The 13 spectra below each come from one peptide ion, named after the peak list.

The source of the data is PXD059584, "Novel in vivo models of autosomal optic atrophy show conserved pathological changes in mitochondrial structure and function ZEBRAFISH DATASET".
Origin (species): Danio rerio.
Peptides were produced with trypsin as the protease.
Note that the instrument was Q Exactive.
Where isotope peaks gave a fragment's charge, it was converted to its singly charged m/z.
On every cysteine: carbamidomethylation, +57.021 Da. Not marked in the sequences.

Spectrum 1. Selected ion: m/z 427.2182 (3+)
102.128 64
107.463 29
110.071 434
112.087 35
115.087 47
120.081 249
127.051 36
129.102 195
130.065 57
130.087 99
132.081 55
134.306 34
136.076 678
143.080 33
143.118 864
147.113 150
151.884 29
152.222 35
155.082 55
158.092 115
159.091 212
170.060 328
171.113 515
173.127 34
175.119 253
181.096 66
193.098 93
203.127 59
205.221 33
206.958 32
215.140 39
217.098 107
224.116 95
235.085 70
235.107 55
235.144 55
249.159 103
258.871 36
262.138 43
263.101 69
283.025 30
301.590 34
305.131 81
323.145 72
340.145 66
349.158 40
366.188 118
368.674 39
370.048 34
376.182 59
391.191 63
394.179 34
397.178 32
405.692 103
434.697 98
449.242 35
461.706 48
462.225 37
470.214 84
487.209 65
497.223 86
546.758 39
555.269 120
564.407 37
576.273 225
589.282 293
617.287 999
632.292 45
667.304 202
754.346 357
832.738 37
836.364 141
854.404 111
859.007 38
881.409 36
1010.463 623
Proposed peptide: GLVAANHPESER (confident)
Bond coverage: 8 of 11
Ion assignments: 110.071 [immonium H] | 112.087 [immonium R-17] | 115.087 [internal AA-28] | 143.080 [internal AA] | 143.118 [a(2)] | 158.092 [y(1)-17] | 171.113 [b(2)] | 175.119 [y(1)] | 323.145 [internal ANH] | 349.158 [internal NHP] | 368.674 [y(6)-18^2+] | 391.191 [y(3)] | 394.179 [internal AANH] | 434.697 [y(7)^2+] | 461.706 [y(8)-17^2+] | 470.214 [y(8)^2+] | 497.223 [y(9)-17^2+] | 546.758 [y(10)-17^2+] | 555.269 [y(10)^2+] | 617.287 [y(5)] | 754.346 [y(6)] | 1010.463 [y(9)]

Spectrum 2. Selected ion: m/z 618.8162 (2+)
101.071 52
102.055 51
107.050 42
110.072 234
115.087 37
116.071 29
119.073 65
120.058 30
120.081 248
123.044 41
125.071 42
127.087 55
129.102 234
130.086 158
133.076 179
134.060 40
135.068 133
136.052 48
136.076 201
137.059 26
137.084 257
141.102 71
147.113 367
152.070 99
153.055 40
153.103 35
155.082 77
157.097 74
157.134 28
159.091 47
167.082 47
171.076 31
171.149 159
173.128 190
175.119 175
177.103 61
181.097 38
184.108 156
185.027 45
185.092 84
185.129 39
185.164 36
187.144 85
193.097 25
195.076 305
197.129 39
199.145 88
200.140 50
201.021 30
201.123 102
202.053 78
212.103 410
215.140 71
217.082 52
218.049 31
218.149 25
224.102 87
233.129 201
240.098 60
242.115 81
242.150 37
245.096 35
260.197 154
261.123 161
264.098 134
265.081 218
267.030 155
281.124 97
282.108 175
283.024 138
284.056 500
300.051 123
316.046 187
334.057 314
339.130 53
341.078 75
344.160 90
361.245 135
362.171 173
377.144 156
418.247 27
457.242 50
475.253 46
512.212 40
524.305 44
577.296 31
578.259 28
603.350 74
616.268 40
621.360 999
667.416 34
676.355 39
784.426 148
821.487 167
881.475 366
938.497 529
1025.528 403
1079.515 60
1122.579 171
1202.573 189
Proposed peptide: NPSGPYPYTLK (confident)
Bond coverage: 10 of 10
Ion assignments: 129.102 [y(1)-18] | 130.086 [y(1)-17] | 136.076 [immonium Y] | 147.113 [y(1)] | 184.108 [a(2)] | 195.076 [b(2)-17] | 212.103 [b(2)] | 224.102 [internal PSG-18] | 242.115 [internal PSG] | 260.197 [y(2)] | 281.124 [b(3)-18] | 282.108 [b(3)-17] | 339.130 [b(4)-17] | 344.160 [internal PYT-18] | 361.245 [y(3)] | 362.171 [internal PYT] | 475.253 [internal PYTL] | 524.305 [y(4)] | 603.350 [y(5)-18] | 616.268 [b(6)] | 621.360 [y(5)] | 784.426 [y(6)] | 881.475 [y(7)] | 938.497 [y(8)] | 1025.528 [y(9)] | 1122.579 [y(10)]

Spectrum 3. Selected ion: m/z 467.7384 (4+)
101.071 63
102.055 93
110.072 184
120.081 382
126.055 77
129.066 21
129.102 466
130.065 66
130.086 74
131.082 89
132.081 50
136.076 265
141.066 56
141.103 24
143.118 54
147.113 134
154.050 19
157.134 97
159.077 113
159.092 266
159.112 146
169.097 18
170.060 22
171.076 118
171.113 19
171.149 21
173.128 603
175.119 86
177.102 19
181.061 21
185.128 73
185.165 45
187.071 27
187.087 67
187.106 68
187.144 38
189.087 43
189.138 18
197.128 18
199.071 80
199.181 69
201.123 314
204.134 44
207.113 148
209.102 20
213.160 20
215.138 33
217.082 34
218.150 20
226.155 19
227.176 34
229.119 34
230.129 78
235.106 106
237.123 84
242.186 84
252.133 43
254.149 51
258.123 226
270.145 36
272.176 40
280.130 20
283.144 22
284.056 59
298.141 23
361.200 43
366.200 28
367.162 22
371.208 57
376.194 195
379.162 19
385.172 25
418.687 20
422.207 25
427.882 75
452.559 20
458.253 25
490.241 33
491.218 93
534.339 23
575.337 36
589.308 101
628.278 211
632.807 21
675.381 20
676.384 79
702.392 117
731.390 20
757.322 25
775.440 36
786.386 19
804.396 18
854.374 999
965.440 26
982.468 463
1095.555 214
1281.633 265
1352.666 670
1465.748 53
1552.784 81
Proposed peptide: ESVSLAWLKPEHDGGSR (confident)
Bond coverage: 13 of 16
Ion assignments: 102.055 [a(1)] | 110.072 [immonium H] | 157.134 [internal LA-28] | 159.092 [immonium W] | 159.112 [internal SV-28] | 169.097 [internal SV-18] | 173.128 [internal SL-28] | 175.119 [y(1)] | 185.128 [internal LA] | 187.106 [internal SV] | 189.087 [a(2)] | 199.071 [b(2)-18] | 201.123 [internal SL] | 217.082 [b(2)] | 226.155 [internal KP] | 230.129 [internal AW-28] | 242.186 [internal LK] | 258.123 [internal AW] | 298.141 [b(3)-18] | 371.208 [internal LAW] | 376.194 [y(4)] | 379.162 [y(7)^2+] | 385.172 [b(4)-18] | 418.687 [y(8)-18^2+] | 427.882 [y(11)^3+] | 491.218 [y(5)] | 628.278 [y(6)] | 632.807 [y(11)-17^2+] | 757.322 [y(7)] | 854.374 [y(8)] | 965.440 [y(9)-17] | 982.468 [y(9)] | 1095.555 [y(10)] | 1281.633 [y(11)] | 1352.666 [y(12)] | 1465.748 [y(13)] | 1552.784 [y(14)]

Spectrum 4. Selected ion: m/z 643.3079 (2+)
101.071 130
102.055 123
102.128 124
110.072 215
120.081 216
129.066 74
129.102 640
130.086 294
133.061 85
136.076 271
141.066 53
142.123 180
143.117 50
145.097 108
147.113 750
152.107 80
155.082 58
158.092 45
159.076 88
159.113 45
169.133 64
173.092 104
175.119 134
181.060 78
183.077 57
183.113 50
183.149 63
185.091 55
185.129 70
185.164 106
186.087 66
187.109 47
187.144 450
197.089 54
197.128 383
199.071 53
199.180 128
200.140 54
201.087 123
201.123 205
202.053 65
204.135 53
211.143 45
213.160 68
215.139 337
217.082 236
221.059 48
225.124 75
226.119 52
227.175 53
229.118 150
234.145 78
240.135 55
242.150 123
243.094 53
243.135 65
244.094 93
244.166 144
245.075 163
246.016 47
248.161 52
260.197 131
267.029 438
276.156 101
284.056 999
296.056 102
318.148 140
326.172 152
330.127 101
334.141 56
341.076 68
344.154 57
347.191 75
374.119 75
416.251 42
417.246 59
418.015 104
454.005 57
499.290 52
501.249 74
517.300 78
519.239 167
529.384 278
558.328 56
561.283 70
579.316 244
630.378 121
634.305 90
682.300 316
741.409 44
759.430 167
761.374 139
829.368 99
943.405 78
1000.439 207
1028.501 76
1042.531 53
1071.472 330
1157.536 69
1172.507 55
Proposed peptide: LTAGNFYGDAEK (confident)
Bond coverage: 10 of 11
Ion assignments: 102.055 [immonium E] | 120.081 [immonium F] | 129.102 [y(1)-18] | 130.086 [y(1)-17] | 136.076 [immonium Y] | 147.113 [y(1)] | 187.144 [a(2)] | 197.128 [b(2)-18] | 215.139 [b(2)] | 244.094 [internal GDA] | 276.156 [y(2)] | 344.154 [internal TAGN] | 347.191 [y(3)] | 519.239 [y(5)] | 634.305 [precursor-18^2+] | 682.300 [y(6)] | 829.368 [y(7)] | 943.405 [y(8)] | 1000.439 [y(9)] | 1071.472 [y(10)] | 1172.507 [y(11)]

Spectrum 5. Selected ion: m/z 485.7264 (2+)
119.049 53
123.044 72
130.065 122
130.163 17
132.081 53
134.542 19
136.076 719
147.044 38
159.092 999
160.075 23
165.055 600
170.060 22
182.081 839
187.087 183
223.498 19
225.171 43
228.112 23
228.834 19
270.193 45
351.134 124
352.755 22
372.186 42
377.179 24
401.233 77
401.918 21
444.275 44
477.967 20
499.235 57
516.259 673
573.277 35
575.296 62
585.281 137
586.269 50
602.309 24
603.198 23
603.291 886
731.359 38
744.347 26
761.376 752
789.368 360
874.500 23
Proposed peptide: RIMDSWY (confident)
Bond coverage: 5 of 6
Ion assignments: 136.076 [immonium Y] | 159.092 [immonium W] | 182.081 [y(1)] | 270.193 [b(2)] | 401.233 [b(3)] | 499.235 [b(4)-17] | 516.259 [b(4)] | 575.296 [a(5)] | 585.281 [b(5)-18] | 586.269 [b(5)-17] | 603.291 [b(5)] | 761.376 [a(6)] | 789.368 [b(6)]

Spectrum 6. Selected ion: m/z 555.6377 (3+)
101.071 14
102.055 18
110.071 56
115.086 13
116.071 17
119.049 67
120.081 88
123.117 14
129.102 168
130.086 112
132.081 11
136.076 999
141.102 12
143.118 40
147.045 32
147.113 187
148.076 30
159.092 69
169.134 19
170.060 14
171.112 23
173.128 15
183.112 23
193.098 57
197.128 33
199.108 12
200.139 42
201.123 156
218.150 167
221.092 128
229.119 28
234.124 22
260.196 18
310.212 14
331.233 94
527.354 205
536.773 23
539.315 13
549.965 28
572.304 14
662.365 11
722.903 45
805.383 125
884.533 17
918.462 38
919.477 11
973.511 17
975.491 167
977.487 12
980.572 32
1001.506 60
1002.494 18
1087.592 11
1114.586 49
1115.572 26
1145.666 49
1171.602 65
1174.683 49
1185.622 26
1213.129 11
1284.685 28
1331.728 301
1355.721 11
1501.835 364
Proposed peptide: YGIGEFLRSDPVLAK (confident)
Bond coverage: 8 of 14
Ion assignments: 102.055 [immonium E] | 120.081 [immonium F] | 129.102 [y(1)-18] | 130.086 [y(1)-17] | 136.076 [immonium Y] | 143.118 [internal GI-28] | 147.113 [y(1)] | 169.134 [internal PV-28] | 171.112 [internal GI] | 193.098 [a(2)] | 197.128 [internal PV] | 200.139 [y(2)-18] | 201.123 [y(2)-17] | 218.150 [y(2)] | 221.092 [b(2)] | 310.212 [internal PVL] | 331.233 [y(3)] | 527.354 [y(5)] | 549.965 [precursor-17^3+] | 722.903 [y(13)^2+] | 1145.666 [y(10)] | 1331.728 [y(12)] | 1501.835 [y(14)]

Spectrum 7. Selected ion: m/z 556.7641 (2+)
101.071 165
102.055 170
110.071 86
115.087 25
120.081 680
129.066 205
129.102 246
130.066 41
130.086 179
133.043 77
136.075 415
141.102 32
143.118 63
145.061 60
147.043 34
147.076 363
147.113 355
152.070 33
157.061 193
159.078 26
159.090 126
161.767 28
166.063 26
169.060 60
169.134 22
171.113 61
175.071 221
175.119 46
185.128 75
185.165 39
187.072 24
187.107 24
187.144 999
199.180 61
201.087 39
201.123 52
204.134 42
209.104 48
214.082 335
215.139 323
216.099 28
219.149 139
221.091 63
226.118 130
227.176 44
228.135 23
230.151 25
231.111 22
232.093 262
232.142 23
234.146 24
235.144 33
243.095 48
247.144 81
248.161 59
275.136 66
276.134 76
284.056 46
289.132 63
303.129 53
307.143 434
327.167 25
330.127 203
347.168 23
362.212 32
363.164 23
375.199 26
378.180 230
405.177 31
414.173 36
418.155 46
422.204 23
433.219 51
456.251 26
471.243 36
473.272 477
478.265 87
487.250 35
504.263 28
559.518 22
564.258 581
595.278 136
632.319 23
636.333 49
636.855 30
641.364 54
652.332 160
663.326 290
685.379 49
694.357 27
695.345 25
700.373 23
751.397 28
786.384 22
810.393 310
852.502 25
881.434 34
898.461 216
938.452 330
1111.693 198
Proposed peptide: SSGAFVWACK (confident)
Bond coverage: 8 of 9
Ion assignments: 101.071 [internal GA-28] | 120.081 [immonium F] | 129.066 [internal GA] | 129.102 [y(1)-18] | 130.086 [y(1)-17] | 133.043 [immonium C(cam)] | 145.061 [internal SG] | 147.076 [a(2)] | 147.113 [y(1)] | 157.061 [b(2)-18] | 159.090 [immonium W] | 175.071 [b(2)] | 214.082 [b(3)-18] | 216.099 [internal SGA] | 219.149 [internal FV-28] | 232.093 [b(3)] | 247.144 [internal FV] | 275.136 [a(4)] | 276.134 [internal GAF] | 289.132 [y(2)-18] | 303.129 [b(4)] | 307.143 [y(2)] | 363.164 [internal SGAF] | 378.180 [y(3)] | 418.155 [internal WAC] | 433.219 [internal FVW] | 504.263 [internal AFVW] | 564.258 [y(4)] | 663.326 [y(5)] | 810.393 [y(6)] | 881.434 [y(7)] | 938.452 [y(8)]

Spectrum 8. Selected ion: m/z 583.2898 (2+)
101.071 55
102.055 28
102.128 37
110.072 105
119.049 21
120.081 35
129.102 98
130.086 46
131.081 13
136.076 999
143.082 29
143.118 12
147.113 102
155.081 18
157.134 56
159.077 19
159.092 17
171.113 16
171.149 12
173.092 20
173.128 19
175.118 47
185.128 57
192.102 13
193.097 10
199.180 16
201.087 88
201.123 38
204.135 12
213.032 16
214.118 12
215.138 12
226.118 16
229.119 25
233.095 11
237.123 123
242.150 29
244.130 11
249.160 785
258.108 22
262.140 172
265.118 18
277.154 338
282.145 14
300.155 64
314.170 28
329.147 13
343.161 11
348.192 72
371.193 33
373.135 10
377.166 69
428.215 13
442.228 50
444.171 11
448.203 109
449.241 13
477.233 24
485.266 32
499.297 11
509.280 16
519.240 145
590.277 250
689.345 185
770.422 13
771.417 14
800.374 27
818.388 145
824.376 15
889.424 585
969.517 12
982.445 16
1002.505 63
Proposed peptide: YLAEVAAADDK (confident)
Bond coverage: 10 of 10
Ion assignments: 102.055 [immonium E] | 129.102 [y(1)-18] | 130.086 [y(1)-17] | 136.076 [immonium Y] | 143.082 [internal AA] | 143.118 [internal VA-28] | 147.113 [y(1)] | 157.134 [internal LA-28] | 171.113 [internal VA] | 173.092 [internal AE-28] | 185.128 [internal LA] | 201.087 [internal AE] | 201.123 [internal EV-28] | 214.118 [internal AAA] | 229.119 [internal EV] | 242.150 [internal VAA] | 244.130 [y(2)-18] | 249.160 [a(2)] | 258.108 [internal AAD] | 262.140 [y(2)] | 277.154 [b(2)] | 282.145 [internal AEV-18] | 300.155 [internal AEV] | 314.170 [internal LAE] | 329.147 [internal AAAD] | 348.192 [b(3)] | 371.193 [internal AEVA] | 373.135 [internal AADD] | 377.166 [y(3)] | 448.203 [y(4)] | 449.241 [a(4)] | 477.233 [b(4)] | 519.240 [y(5)] | 590.277 [y(6)] | 689.345 [y(7)] | 800.374 [y(8)-18] | 818.388 [y(8)] | 889.424 [y(9)] | 1002.505 [y(10)]

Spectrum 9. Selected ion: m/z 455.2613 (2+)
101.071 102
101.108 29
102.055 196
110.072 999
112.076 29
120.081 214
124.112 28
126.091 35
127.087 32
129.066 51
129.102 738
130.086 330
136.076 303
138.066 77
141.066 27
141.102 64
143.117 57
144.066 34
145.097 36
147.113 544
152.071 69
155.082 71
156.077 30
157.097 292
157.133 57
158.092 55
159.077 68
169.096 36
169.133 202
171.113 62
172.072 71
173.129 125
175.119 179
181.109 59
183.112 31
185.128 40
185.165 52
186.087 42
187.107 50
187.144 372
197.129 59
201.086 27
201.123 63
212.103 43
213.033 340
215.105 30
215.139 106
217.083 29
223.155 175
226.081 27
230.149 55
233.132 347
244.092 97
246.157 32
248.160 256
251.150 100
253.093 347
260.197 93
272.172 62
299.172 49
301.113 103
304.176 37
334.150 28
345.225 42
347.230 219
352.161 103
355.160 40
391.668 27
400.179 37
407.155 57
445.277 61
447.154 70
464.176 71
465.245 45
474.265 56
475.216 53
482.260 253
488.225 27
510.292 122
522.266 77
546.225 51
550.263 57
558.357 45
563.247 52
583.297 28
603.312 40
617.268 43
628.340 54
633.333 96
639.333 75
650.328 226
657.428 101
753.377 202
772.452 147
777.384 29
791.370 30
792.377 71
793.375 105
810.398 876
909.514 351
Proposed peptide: HDVIGQIK (confident)
Bond coverage: 7 of 7
Ion assignments: 101.071 [immonium Q] | 101.108 [immonium K] | 110.072 [immonium H] | 129.102 [y(1)-18] | 130.086 [y(1)-17] | 147.113 [y(1)] | 253.093 [b(2)] | 260.197 [y(2)] | 299.172 [internal IGQ] | 334.150 [b(3)-18] | 352.161 [b(3)] | 445.277 [y(4)] | 465.245 [b(4)] | 522.266 [b(5)] | 558.357 [y(5)] | 650.328 [b(6)] | 657.428 [y(6)] | 772.452 [y(7)] | 909.514 [precursor]

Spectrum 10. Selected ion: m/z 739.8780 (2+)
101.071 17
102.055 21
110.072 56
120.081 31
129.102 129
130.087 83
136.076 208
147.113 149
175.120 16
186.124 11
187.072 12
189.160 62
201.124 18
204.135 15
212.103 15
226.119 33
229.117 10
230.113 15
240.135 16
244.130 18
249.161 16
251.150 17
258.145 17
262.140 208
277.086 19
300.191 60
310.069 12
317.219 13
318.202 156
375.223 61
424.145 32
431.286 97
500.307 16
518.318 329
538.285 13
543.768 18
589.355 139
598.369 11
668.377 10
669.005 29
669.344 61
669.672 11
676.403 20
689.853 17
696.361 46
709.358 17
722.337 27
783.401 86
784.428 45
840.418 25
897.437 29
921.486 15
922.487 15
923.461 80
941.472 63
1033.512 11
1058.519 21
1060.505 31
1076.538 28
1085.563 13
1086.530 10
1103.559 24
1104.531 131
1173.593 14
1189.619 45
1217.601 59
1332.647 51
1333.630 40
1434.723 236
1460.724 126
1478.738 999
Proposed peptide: TPREAIDGTYIDK (confident)
Bond coverage: 7 of 12
Ion assignments: 102.055 [immonium E] | 129.102 [y(1)-18] | 130.087 [y(1)-17] | 136.076 [immonium Y] | 147.113 [y(1)] | 244.130 [y(2)-18] | 262.140 [y(2)] | 375.223 [y(3)] | 538.285 [y(4)] | 543.768 [b(10)-18^2+] | 668.377 [b(6)] | 696.361 [y(6)] | 783.401 [b(7)] | 840.418 [b(8)] | 923.461 [b(9)-18] | 941.472 [b(9)] | 1076.538 [a(10)] | 1086.530 [b(10)-18] | 1104.531 [b(10)] | 1189.619 [a(11)] | 1217.601 [b(11)] | 1332.647 [b(12)]

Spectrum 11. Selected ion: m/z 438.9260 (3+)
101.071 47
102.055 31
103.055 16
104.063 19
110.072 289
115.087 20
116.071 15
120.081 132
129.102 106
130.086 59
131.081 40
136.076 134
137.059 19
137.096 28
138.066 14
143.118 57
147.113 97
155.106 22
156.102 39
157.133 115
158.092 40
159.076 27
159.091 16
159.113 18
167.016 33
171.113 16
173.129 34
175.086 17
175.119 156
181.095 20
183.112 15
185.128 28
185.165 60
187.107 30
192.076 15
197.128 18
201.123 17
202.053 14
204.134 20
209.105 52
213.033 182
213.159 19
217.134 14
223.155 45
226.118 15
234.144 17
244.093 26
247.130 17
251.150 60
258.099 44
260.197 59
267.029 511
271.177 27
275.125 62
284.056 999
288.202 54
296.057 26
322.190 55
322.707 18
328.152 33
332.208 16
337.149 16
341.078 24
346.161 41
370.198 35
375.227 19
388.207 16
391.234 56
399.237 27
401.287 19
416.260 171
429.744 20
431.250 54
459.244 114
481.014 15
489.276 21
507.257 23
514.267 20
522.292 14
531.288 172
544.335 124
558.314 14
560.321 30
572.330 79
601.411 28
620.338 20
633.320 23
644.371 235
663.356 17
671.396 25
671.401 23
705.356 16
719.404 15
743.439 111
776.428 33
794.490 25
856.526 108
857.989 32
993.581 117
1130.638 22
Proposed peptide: LAHHLVLDQLR (confident)
Bond coverage: 9 of 10
Ion assignments: 101.071 [immonium Q] | 110.072 [immonium H] | 157.133 [a(2)] | 158.092 [y(1)-17] | 175.119 [y(1)] | 185.128 [b(2)] | 271.177 [y(2)-17] | 288.202 [y(2)] | 322.190 [b(3)] | 346.161 [internal AHH] | 388.207 [internal HHL] | 399.237 [y(3)-17] | 416.260 [y(3)] | 431.250 [a(4)] | 459.244 [b(4)] | 514.267 [y(4)-17] | 531.288 [y(4)] | 544.335 [a(5)] | 572.330 [b(5)] | 644.371 [y(5)] | 671.401 [b(6)] | 743.439 [y(6)] | 856.526 [y(7)] | 993.581 [y(8)] | 1130.638 [y(9)]

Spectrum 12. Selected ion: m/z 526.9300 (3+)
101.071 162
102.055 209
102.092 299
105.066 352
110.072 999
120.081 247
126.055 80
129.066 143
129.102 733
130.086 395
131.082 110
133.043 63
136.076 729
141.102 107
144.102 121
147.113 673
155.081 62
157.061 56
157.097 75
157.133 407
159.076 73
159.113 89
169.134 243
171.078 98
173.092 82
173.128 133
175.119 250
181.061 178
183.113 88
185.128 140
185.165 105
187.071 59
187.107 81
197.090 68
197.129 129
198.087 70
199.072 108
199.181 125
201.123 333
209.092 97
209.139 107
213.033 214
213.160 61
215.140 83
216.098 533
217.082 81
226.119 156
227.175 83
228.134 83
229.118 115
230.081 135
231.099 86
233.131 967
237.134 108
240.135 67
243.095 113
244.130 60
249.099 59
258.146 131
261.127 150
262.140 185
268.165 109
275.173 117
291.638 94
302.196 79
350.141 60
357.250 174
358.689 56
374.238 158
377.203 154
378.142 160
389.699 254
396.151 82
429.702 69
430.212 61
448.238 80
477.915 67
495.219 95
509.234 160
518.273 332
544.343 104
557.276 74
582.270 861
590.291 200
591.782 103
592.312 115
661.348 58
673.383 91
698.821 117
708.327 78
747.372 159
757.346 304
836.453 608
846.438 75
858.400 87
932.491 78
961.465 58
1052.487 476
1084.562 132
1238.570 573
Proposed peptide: EEHVLLTHGDSVDK (confident)
Bond coverage: 7 of 13
Ion assignments: 102.055 [a(1)] | 110.072 [immonium H] | 129.102 [y(1)-18] | 130.086 [y(1)-17] | 147.113 [y(1)] | 231.099 [a(2)] | 244.130 [y(2)-18] | 262.140 [y(2)] | 378.142 [b(3)-18] | 396.151 [b(3)] | 429.702 [y(8)^2+] | 448.238 [y(4)] | 495.219 [b(4)] | 557.276 [b(10)-18^2+] | 590.291 [b(5)-18] | 592.312 [y(11)^2+] | 757.346 [y(7)] | 858.400 [y(8)] | 1084.562 [y(10)]

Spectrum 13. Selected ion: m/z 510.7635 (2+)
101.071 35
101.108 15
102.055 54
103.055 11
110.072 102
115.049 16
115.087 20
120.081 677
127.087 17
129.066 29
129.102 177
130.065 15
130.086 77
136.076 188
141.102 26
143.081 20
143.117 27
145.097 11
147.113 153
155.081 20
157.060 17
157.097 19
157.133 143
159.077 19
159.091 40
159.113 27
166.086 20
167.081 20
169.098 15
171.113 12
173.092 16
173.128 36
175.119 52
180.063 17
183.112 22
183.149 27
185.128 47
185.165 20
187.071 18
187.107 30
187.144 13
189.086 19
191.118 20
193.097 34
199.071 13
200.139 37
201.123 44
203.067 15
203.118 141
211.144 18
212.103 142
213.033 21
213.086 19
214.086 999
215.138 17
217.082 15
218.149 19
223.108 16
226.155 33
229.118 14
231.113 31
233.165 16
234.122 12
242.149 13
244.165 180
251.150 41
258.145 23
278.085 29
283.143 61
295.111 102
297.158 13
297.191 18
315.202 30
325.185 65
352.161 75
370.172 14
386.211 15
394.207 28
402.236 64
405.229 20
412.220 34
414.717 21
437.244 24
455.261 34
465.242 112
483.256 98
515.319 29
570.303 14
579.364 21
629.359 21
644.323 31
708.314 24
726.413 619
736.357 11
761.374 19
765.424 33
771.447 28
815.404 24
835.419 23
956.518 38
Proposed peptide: FM(ox)PNISAPK (confident)
Bond coverage: 7 of 8
Ion assignments: 101.108 [immonium K] | 120.081 [immonium F] | 129.102 [y(1)-18] | 130.086 [y(1)-17] | 147.113 [y(1)] | 226.155 [y(2)-18] | 231.113 [b(2)-64] | 244.165 [y(2)] | 295.111 [b(2)] | 297.191 [y(3)-18] | 315.202 [y(3)] | 325.185 [internal PNI] | 402.236 [y(4)] | 412.220 [internal PNIS] | 483.256 [internal PNISA] | 515.319 [y(5)] | 629.359 [y(6)] | 726.413 [y(7)]